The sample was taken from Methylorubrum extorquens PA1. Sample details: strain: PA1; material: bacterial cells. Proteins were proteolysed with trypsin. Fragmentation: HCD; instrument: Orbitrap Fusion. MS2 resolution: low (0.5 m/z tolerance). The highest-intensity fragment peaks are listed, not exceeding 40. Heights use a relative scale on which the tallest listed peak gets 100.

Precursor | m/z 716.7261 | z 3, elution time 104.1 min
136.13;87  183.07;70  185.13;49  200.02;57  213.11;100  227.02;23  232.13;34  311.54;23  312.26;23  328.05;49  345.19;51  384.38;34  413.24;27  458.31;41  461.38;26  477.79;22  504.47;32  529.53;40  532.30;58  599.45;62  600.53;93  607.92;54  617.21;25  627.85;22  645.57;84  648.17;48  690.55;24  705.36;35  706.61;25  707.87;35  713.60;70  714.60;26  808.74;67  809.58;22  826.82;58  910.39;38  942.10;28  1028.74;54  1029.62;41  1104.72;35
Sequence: IVVPESVADPLGYYLANTVK
Assignment confidence: very likely
Modifications: none
Elemental formula: C100H158N22O30
Theoretical neutral mass: 2147.1514 Da
Precursor mass error: +2.3 ppm
Matched intensity: 35%
Backbone bonds with an ion: 7 of 19
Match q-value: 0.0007
Order not shown by the fragments: I1-V2, P4-P10, G12-Y14, N17-K20
Labelled peaks:
immonium Y	136.13
a2	185.13
b2	213.11
b3	312.26
y4	461.38
b10²⁺	504.47
y5	532.30
y6	645.57
y7 or b15²⁺	808.74
y9	1028.74
y9 iso1	1029.62